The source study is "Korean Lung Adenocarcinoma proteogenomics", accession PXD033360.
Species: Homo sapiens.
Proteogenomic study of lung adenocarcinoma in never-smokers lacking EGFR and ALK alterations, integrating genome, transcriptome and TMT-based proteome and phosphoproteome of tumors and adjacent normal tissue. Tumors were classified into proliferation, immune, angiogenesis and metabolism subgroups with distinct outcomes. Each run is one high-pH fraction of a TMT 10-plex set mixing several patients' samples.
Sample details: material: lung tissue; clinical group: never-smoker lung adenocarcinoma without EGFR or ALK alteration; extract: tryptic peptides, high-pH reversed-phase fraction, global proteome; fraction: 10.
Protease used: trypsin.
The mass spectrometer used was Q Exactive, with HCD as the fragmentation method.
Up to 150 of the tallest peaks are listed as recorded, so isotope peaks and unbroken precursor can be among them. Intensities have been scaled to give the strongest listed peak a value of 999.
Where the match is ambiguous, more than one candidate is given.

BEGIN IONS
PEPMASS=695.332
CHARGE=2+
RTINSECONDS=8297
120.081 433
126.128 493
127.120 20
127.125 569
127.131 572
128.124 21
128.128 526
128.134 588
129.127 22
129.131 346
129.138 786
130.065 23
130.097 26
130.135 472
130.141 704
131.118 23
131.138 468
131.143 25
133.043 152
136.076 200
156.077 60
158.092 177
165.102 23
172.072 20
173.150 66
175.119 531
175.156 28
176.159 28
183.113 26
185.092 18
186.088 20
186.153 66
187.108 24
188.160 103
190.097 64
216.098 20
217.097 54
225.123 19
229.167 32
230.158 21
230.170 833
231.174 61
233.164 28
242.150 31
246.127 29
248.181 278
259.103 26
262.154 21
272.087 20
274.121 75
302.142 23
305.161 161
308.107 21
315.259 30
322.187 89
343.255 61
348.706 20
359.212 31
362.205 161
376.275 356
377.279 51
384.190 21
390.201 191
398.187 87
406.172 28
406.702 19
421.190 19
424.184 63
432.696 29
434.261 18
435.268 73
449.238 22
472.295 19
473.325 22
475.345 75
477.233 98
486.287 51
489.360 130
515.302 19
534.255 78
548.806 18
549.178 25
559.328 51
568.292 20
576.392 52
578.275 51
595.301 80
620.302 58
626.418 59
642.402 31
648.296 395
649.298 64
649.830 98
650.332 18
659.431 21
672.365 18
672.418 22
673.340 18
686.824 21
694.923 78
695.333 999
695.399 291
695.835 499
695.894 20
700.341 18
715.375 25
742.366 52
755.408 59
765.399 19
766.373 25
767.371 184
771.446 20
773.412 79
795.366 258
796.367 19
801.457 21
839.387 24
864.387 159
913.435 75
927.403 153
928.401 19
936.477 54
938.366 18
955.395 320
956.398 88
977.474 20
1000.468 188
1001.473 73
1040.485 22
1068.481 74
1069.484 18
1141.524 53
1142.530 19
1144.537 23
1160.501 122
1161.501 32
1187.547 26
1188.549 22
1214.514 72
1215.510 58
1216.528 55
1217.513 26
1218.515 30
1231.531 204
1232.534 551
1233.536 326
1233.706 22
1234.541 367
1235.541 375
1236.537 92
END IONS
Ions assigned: 120.081 (imm. F), 126.128 (reporter), 127.120 (reporter), 127.125 (reporter), 127.131 (reporter), 128.124 (reporter), 128.128 (reporter), 128.134 (reporter), 129.127 (reporter), 129.131 (reporter), 129.138 (reporter), 130.135 (reporter), 130.141 (reporter), 131.138 (reporter), 131.143 (reporter), 133.043 (imm. C(cam)), 158.092 (y1-NH3), 175.119 (y1), 230.170 (whole tag), 231.174 (whole tag iso1), 259.103 (internal-SGN), 305.161 (y2-NH3), 322.187 (y2), 362.205 (a1), 390.201 (b1), 406.172 (internal-SGNF), 421.190 (internal-FC[+57.0215]L), 435.268 (y3), 449.238 (a2), 477.233 (b2), 534.255 (b3), 578.275 (y4-NH3), 595.301 (y4), 620.302 (a4), 648.296 (b4), 649.298 (b4 iso1), 686.824 (precursor-NH3++), 695.333 (precursor++), 695.835 (precursor++ iso1), 742.366 (y5), 767.371 (a5), 795.366 (b5), 796.367 (b5 iso1), 839.387 (y6-NH3), 913.435 (y7), 927.403 (a6), 928.401 (a6 iso1), 938.366 (b6-NH3), 955.395 (b6), 956.398 (b6 iso1), 1000.468 (y8), 1001.473 (y8 iso1), 1040.485 (a7), 1068.481 (b7), 1069.484 (b7 iso1)
Peptide call: [+229.1629]-C[+57.0215]SGNFC[+57.0215]LFR
Probability: 99%
Monoisotopic mass: 1388.6532 Da | Matched intensity: 66% | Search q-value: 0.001 | Protein's organism: Homo sapiens | Precursor neutral mass: 1388.649 Da | Termini: one end was not made by the enzyme | Order taken from the database: none